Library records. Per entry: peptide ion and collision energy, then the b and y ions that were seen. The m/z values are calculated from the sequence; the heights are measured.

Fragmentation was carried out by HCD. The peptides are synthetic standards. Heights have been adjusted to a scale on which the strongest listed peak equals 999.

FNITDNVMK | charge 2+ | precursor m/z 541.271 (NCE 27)
147.11 263 y1
262.12 999 b2
278.15 145 y2
375.20 79 b3
377.22 53 y3
491.26 105 y4
606.29 329 y5
707.34 959 y6
820.42 880 y7
934.47 342 y8

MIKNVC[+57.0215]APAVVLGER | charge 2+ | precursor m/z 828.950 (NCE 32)
175.12 100 y1
245.13 80 b2
361.18 70 y3
373.23 60 b3
420.75 20 y8++
474.27 70 y4
487.27 260 b4
573.34 60 y5
586.34 180 b5
672.40 30 y6
706.89 619 y13++
743.44 20 y7
746.37 40 b6
763.43 50 y14++
817.41 60 b7
840.49 649 y8
911.53 350 y9
1071.56 999 y10
1084.56 40 b10
1170.63 420 y11
1183.63 10 b11
1284.67 649 y12
1412.77 90 y13

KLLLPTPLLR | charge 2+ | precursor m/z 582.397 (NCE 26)
175.12 20 y1
242.19 90 b2
348.72 20 y6++
355.27 110 b3
405.27 20 y7++
468.35 390 b4
498.34 20 y4
599.39 20 y5
696.44 999 y6
809.52 230 y7
922.61 390 y8
989.68 10 b9
1035.69 170 y9

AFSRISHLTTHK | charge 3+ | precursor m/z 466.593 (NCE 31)
147.11 809 y1
219.11 130 b2
284.17 430 y2
300.18 60 y5++
368.71 130 y6++
385.22 220 y3
400.21 839 b7++
412.22 60 y7++
456.76 310 b8++
462.25 240 b4
468.77 30 y8++
486.27 679 y4
507.28 190 b9++
557.80 100 b10++
575.33 150 b5
590.33 999 y10++
599.35 549 y5
626.33 280 b11++
662.36 400 b6
663.87 490 y11++
736.41 80 y6
799.42 549 b7
823.44 40 y7
912.51 110 b8
1013.55 80 b9
1114.60 160 b10

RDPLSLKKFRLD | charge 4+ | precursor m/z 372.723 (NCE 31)
134.04 10 y1
272.14 999 b2
336.21 20 y8+++
339.70 20 y5++
369.19 989 b3
403.23 50 y3
403.75 320 y6++
406.25 30 y10+++
460.29 130 y7++
482.27 70 b4
503.81 749 y8++
550.30 380 y4
560.35 90 y9++
569.30 20 b5
678.39 569 y5
806.49 250 y6

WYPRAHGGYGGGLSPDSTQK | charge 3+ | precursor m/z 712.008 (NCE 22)
147.11 50 y1
338.17 20 y6++
350.15 150 b2
406.20 50 b6++
434.71 20 b7++
463.25 90 y4
544.76 190 b9++
573.27 110 b10++
578.28 20 y5
601.78 100 b11++
605.29 30 y12++
630.29 140 b12++
662.31 30 y14++
675.33 190 y6
686.83 320 b13++
730.35 270 b14++
730.84 230 y15++
762.36 280 y7
811.40 90 b6
836.39 100 b16++
875.45 40 y8
892.94 999 y18++
932.47 60 y9
974.47 90 y19++
989.49 90 y10
994.46 60 b19++
1046.51 150 y11
1323.62 50 y14

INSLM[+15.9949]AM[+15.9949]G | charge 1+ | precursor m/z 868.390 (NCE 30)
223.07 709 y2
228.13 210 b2
294.11 629 y3
315.17 859 b3
428.25 270 b4
441.15 999 y4
554.23 320 y5
575.29 310 b5
641.26 200 y6
646.32 160 b6